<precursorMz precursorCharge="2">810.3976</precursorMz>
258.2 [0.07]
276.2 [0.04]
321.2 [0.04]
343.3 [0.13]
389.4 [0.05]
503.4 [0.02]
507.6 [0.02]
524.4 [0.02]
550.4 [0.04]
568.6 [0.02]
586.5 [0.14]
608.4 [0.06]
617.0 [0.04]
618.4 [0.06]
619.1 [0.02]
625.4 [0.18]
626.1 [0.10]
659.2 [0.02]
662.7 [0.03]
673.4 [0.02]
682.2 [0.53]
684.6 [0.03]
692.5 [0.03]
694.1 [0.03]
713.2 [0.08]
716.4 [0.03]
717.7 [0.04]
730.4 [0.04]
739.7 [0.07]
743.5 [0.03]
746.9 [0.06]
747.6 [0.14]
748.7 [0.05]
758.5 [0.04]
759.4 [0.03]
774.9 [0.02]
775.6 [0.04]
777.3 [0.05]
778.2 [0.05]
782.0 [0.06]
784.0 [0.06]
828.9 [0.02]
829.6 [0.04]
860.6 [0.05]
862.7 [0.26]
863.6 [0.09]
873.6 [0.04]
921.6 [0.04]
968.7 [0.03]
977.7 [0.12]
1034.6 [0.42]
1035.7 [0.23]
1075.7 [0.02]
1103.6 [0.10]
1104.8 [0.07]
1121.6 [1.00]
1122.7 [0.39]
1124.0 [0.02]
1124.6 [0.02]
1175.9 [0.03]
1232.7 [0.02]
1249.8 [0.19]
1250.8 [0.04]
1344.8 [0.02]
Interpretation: AADIKSGDDETQLTR
Probability correct: 0.99
Molecular formula: C65H110N20O28; Calculated mass: 1618.7798 Da; Mass error: +0.5 ppm; Bonds covered: 12 of 14; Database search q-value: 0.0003; Species: Haloferax volcanii; Order not fixed by the main ion series: T14-R15
Assigned peaks:
1121.6  y10
682.2  y12 2+
1034.6  y9
1122.7  y10 13C
862.7  y7
1035.7  y9 13C
1249.8  y11
625.4  b7-H2O or y11 2+
586.5  b6
747.6  y6
343.3  a4
977.7  y8
1103.6  b11
863.6  y7 13C
739.7  y13 2+
1104.8  b11 13C
618.4  y5
748.7  y6 13C
389.4  y3
1250.8  y11 13C
276.2  y2
758.5  b8
873.6  b9
1232.7  y11-NH3
568.6  b6-H2O

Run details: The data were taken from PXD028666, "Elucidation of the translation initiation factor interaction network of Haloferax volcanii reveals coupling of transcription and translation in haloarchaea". The sample was taken from Haloferax volcanii. Experimental condition: material: cytoplasmic extract, nickel affinity eluate; extract: His6-tag co-affinity isolation, tryptic digest. The peptides come from proteins digested with trypsin. Fragmentation: CID; instrument: LTQ Orbitrap Velos. Fragment tolerance: 0.5 m/z.